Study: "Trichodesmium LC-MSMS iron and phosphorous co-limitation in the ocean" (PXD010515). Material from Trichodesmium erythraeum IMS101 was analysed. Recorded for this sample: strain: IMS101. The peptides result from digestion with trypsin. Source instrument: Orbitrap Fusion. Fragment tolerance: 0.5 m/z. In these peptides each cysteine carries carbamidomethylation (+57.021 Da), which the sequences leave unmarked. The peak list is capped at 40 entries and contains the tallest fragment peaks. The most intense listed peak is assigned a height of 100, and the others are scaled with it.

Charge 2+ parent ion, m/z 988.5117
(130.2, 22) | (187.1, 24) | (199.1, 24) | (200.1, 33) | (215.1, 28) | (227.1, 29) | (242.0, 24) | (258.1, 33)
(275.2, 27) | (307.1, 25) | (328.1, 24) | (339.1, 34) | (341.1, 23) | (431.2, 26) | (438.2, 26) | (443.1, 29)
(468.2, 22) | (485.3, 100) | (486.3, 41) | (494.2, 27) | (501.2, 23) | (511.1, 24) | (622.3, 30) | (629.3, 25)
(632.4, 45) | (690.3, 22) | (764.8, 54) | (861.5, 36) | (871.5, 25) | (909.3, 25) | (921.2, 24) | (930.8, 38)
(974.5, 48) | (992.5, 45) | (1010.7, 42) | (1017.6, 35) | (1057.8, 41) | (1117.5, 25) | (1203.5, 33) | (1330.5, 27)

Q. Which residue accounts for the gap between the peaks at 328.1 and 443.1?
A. gap=115.0; residue=aspartate (D); residue mass=115.0

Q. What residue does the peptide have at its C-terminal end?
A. K (lysine).

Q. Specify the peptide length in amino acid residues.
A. The peptide is 18 residues long.

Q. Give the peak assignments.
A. 275.2 [y_2], 485.3 [y_4], 632.4 [y_5], 1017.6 [y_9], 1203.5 [y_11], 930.8 [y_17(2+)], 215.1 [b_2], 328.1 [b_3], 443.1 [b_4], 258.1 [y_2-NH3], 468.2 [y_4-NH3], 187.1 [a_2], 486.3 [y_4 iso1]

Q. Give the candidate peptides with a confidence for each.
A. DVLDLGCSVGLNTFPLQK (secure, 99%)

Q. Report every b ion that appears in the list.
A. b2, b3 and b4.

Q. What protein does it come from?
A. Methyltransferase type 11 (Tery_2956, Q110F7), residues 138 to 155.